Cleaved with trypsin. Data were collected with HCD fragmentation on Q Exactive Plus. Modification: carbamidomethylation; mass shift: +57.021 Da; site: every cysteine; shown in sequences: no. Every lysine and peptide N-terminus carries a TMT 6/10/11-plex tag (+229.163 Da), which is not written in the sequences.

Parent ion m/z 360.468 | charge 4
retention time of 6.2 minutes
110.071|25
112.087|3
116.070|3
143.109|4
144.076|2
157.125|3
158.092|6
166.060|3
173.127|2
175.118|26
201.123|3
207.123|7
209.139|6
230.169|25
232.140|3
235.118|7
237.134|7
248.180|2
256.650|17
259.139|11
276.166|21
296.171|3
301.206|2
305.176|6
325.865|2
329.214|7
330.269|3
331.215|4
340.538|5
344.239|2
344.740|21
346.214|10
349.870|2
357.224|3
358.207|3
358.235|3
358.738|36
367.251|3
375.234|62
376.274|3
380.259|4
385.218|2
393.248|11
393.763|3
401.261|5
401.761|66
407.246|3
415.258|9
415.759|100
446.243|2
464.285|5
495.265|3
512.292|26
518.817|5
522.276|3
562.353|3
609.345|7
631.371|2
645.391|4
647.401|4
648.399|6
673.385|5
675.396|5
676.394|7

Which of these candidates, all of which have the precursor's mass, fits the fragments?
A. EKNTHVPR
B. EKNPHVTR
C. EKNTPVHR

Answer B: EKNPHVTR.

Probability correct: 99%
Fragment annotation: {"415.76": "b3(2+)", "375.23": "y3", "358.74": "b2(2+)", "175.12": "y1", "512.29": "y4", "230.17": "cleaved tag", "110.07": "immonium H", "276.17": "y2", "256.65": "y4(2+)", "259.14": "y2-NH3", "609.35": "y5", "237.13": "HV internal", "235.12": "PH internal", "207.12": "PH-CO internal", "158.09": "y1-NH3", "209.14": "HV-CO internal", "305.18": "y5(2+)", "464.29": "b4(2+)", "331.22": "a1", "495.27": "y4-NH3", "407.25": "b3-NH3(2+)", "358.21": "y3-NH3", "201.12": "VT internal", "296.17": "y5-H2O(2+)", "357.22": "y3-H2O", "112.09": "immonium R-NH3", "173.13": "VT-CO internal"}